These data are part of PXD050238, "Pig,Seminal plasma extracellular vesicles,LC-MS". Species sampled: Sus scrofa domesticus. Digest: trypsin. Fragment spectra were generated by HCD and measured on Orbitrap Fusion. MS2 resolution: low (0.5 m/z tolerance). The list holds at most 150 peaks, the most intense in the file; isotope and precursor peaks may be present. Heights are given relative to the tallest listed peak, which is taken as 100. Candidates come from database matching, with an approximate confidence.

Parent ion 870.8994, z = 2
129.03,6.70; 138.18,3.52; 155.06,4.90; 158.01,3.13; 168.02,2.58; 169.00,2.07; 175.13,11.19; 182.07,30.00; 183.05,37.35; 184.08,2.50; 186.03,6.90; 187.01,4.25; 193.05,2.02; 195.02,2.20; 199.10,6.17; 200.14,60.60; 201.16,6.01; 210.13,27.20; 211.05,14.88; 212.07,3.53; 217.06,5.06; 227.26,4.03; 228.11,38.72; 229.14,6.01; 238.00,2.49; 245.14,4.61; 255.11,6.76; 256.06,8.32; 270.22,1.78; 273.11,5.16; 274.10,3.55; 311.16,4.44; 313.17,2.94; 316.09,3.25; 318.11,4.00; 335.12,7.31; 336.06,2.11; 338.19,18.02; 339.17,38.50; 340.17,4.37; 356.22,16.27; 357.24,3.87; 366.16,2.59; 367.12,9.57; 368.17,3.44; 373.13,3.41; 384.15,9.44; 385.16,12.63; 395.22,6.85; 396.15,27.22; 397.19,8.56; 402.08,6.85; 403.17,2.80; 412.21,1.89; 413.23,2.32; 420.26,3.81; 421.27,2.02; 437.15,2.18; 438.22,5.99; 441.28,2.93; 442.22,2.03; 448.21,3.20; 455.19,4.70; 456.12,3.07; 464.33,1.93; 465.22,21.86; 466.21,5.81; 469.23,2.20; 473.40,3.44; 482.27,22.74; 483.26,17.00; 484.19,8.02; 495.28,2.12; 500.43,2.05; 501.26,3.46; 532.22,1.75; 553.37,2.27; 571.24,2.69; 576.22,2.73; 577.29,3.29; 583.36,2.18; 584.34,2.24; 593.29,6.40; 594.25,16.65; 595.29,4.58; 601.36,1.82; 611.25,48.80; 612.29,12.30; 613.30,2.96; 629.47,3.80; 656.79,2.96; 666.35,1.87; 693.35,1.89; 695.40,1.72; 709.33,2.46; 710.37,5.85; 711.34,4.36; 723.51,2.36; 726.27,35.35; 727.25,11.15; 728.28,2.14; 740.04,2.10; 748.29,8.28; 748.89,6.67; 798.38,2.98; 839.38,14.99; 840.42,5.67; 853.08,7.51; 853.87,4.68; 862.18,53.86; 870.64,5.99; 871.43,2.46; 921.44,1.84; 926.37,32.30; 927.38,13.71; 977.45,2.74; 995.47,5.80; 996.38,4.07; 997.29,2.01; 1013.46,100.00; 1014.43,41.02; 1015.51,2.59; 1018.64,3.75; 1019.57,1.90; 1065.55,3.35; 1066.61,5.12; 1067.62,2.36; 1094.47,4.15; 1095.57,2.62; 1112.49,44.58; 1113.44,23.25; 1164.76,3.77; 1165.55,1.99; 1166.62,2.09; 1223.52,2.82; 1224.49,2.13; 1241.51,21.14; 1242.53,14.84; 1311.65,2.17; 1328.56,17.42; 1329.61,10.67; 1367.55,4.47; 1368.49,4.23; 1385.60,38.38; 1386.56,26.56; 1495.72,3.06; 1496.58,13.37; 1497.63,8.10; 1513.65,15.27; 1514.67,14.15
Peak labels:
175.13 y1
335.12 y2
611.25 y4
726.27 y5
839.38 y6
926.37 y7
1013.46 y8
1112.49 y9
1241.51 y10
1328.56 y11
1385.60 y12
1513.65 y13
228.11 b2
356.22 b3
413.23 b4
1015.51 b10
318.11 y2-NH3
465.22 y3-NH3
593.29 y4-H2O
594.25 y4-NH3
709.33 y5-NH3
995.47 y8-H2O
1094.47 y9-H2O
1223.52 y10-H2O
1367.55 y12-H2O
1495.72 y13-H2O
1496.58 y13-NH3
748.29 y13-H2O++
210.13 b2-H2O
338.19 b3-H2O
339.17 b3-NH3
395.22 b4-H2O
396.15 b4-NH3
710.37 b7-H2O
798.38 b8-NH3
200.14 a2
385.16 a4
482.27 b5-H2O or y3
862.18 precursor-H2O++
357.24 b3 isotope
397.19 b4-NH3 isotope
466.21 y3-NH3 isotope
595.29 y4-NH3 isotope
727.25 y5 isotope
840.42 y6 isotope
927.38 y7 isotope
1014.43 y8 isotope
1113.44 y9 isotope
1329.61 y11 isotope
1386.56 y12 isotope
1497.63 y13-NH3 isotope
1514.67 y13 isotope
Best match: QVQGSEVSSIDEFC(+57.02)R (high)
Formula: C71H113N21O28S; Theoretical neutral mass: 1739.7785 Da; Precursor error: +3.3 ppm; Bonds covered: 12 of 14; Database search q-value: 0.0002; Source protein: Vacuolar protein sorting-associated protein 28 homolog (VPS28, A0A8D0SK51); Species: Sus scrofa; Neutral mass: 1739.784 Da